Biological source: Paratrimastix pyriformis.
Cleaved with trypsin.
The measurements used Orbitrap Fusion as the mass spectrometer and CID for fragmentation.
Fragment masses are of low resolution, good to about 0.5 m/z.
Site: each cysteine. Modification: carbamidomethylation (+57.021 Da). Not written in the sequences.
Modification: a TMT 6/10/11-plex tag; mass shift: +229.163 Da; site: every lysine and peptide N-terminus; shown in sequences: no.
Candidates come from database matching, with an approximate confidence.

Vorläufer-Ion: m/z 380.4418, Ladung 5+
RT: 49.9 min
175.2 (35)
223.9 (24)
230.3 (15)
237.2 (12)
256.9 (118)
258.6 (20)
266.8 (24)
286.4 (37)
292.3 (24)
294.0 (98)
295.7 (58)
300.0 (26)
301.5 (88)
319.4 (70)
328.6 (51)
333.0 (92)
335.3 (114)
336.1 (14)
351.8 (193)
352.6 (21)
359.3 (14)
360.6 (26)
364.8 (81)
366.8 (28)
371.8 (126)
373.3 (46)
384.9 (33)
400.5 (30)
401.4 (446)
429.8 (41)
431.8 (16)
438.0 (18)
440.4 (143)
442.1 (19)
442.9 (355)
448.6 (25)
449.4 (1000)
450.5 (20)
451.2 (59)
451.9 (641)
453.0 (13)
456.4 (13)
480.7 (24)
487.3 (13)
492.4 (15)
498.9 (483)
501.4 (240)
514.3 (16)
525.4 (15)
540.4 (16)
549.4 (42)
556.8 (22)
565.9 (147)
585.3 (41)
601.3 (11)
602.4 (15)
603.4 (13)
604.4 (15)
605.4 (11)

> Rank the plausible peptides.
{"KDVTVEVHKR": "99%"}

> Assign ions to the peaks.
175.2: y1, 294.0: y5-H2O³⁺ or b1²⁺, 333.0: y6³⁺, 335.3: y3²⁺, 351.8: b2²⁺, 401.4: b3²⁺, 440.4: y5-H2O²⁺, 449.4: y5²⁺, 451.9: b4²⁺, 498.9: y6²⁺, 501.4: b5²⁺, 549.4: y7²⁺, 565.9: b6²⁺